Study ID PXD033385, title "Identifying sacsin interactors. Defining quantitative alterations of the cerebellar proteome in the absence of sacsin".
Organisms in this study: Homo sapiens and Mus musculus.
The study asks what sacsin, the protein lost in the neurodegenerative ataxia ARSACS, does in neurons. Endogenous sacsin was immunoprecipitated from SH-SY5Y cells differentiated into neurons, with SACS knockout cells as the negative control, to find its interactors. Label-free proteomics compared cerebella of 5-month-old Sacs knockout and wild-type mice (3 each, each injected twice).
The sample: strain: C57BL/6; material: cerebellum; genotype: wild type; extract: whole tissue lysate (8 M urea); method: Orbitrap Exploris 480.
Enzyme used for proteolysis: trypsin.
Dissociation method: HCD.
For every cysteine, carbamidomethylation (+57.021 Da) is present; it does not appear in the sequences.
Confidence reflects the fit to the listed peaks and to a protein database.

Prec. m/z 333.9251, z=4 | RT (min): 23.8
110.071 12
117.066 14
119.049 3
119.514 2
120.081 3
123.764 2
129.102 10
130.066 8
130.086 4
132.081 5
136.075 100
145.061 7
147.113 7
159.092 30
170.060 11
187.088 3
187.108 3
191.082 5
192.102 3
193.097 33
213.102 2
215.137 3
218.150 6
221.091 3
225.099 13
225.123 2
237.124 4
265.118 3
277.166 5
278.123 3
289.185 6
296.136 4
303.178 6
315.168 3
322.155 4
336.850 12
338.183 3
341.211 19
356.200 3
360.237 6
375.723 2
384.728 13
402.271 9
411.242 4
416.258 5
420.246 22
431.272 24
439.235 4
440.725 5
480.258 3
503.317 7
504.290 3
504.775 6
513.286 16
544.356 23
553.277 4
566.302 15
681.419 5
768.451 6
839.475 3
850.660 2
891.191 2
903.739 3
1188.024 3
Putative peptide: SGYWASHLAGRK
Confidence: very high, 99%
Modified residues: none | Formula: C60H89N19O16 | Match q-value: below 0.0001 | Order not shown by the fragments: S1-G2, G10-R11
Peak assignments: 110.07 = imm H | 117.07 = a2 | 129.10 = y1-H2O | 130.09 = y1-NH3 | 136.08 = imm Y | 145.06 = b2 | 147.11 = y1 | 159.09 = imm W | 193.10 = int. GY-CO | 221.09 = int. GY | 225.10 = int. SH | 278.12 = int. ASH-H2O | 296.14 = int. ASH | 338.18 = int. SHL | 341.21 = y6^2 | 360.24 = y3 | 375.72 = y7-H2O^2 | 384.73 = y7^2 | 411.24 = y8-H2O^2 | 420.25 = y8^2 | 431.27 = y4 | 504.78 = y9-NH3^2 | 513.29 = y9^2 | 544.36 = y5 | 681.42 = y6 | 768.45 = y7